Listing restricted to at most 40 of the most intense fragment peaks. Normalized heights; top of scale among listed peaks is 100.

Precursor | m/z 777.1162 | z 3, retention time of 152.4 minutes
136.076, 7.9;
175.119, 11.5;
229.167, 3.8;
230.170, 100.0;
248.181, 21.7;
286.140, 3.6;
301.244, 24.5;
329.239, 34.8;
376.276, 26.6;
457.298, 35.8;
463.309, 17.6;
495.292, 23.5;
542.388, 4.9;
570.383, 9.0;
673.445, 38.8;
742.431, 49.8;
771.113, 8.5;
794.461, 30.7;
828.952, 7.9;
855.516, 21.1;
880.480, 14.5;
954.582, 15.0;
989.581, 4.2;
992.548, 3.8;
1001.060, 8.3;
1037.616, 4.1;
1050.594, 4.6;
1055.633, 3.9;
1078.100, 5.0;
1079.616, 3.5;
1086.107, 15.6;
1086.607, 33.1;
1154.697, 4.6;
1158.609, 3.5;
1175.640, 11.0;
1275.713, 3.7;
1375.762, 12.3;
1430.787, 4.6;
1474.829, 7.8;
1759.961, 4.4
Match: (+229.16)-VQIGDIVTVGEC(+57.02)RPLSK(+229.16) - very strong, 99%
Mods: a TMT 6/10/11-plex tag on the N-terminus, carbamidomethylation on C12 and a TMT 6/10/11-plex tag on K17; Elemental formula: C96[13C]8H179N25[15N]2O30S; Monoisotopic mass: 2328.3241 Da; Error: +1.1 ppm; Intensity explained: 82%; Bond coverage: 12 of 16; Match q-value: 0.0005; Precursor neutral mass: 2328.327 Da; Order not fixed by the main ion series: G4-D5, G10-E11, C12-R13, P14-L15
Peaks accounted for:
| m/z | ion |
|---|---|
| 376.276 | y1 +K(+229.16) |
| 463.309 | y2 +S |
| 673.445 | y4 +PL |
| 989.581 | y6 +C(+57.02)R |
| 495.292 | y6++ |
| 1175.640 | y8 +GE |
| 1375.762 | y10 +TV |
| 1474.829 | y11 +V |
| 794.461 | y12++ +I |
| 1759.961 | y14 +GD |
| 880.480 | y14++ |
| 1001.060 | y16++ +QI |
| 329.239 | b1 +(+229.16)-V |
| 457.298 | b2 +Q |
| 570.383 | b3 +I |
| 742.431 | b5 +GD |
| 855.516 | b6 +I |
| 954.582 | b7 +V |
| 1055.633 | b8 +T |
| 1154.697 | b9 +V |
| 828.952 | b13++ |
| 1158.609 | y8-NH3 |
| 992.548 | y16-NH3++ |
| 1037.616 | b8-H2O |
| 301.244 | a1 |
| 542.388 | a3 |
| 771.113 | precursor-H2O+++ |
| 286.140 | int IGD |
| 230.170 | intact tag |

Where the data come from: Taxonomy: Homo sapiens. Sample details: material: lung tissue; clinical group: never-smoker lung adenocarcinoma without EGFR or ALK alteration; extract: tryptic peptides, high-pH reversed-phase fraction, global proteome; fraction: 11. Enzyme used for proteolysis: trypsin. Instrument: Q Exactive; fragmentation: HCD.